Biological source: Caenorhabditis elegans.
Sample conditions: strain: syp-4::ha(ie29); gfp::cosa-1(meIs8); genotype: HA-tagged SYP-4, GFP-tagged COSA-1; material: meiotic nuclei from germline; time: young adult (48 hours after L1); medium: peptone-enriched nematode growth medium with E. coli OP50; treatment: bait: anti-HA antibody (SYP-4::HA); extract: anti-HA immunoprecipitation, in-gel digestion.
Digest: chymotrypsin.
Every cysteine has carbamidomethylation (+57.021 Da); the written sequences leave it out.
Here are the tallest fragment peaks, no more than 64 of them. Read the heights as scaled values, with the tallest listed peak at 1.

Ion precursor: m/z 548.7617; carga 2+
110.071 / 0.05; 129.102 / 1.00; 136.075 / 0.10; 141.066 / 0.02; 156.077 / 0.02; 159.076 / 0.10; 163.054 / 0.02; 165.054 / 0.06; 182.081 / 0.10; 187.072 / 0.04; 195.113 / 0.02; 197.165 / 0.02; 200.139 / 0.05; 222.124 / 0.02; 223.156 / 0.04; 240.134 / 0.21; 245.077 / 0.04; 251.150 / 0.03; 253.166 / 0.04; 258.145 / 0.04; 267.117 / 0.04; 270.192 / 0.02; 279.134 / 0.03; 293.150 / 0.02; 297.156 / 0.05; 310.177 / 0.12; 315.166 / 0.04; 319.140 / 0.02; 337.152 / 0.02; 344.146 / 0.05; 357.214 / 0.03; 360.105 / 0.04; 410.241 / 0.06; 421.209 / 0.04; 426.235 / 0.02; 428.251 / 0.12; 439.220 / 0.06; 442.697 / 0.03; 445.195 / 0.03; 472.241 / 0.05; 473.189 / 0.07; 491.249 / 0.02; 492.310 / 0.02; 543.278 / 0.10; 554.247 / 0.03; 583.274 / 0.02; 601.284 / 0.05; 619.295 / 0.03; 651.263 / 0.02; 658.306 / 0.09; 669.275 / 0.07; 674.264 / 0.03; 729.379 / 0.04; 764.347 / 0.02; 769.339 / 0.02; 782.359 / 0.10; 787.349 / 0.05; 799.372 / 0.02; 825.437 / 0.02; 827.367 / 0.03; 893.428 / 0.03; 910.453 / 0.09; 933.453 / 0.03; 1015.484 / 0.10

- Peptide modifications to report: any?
  None to report.

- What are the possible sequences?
  DAKLDDEKY
Confidence: 0.99
Could also be: none

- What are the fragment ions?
  136.075 -> imm. Y, 159.076 -> a2, 182.081 -> y1, 187.072 -> b2, 293.150 -> y2-NH3, 297.156 -> b3-H2O, 310.177 -> y2, 315.166 -> b3, 344.146 -> internal LDD, 357.214 -> internal KLD, 360.105 -> internal DDE, 410.241 -> b4-H2O, 421.209 -> y3-H2O, 428.251 -> b4, 439.220 -> y3, 472.241 -> internal KLDD, 473.189 -> internal LDDE, 491.249 -> y8^2+, 543.278 -> b5, 554.247 -> y4, 651.263 -> y5-H2O, 658.306 -> b6, 669.275 -> y5, 764.347 -> y6-H2O, 769.339 -> b7-H2O, 782.359 -> y6, 787.349 -> b7, 893.428 -> y7-NH3, 910.453 -> y7

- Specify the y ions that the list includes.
  y1, y2, y3, y4, y5, y6, y7 and y8.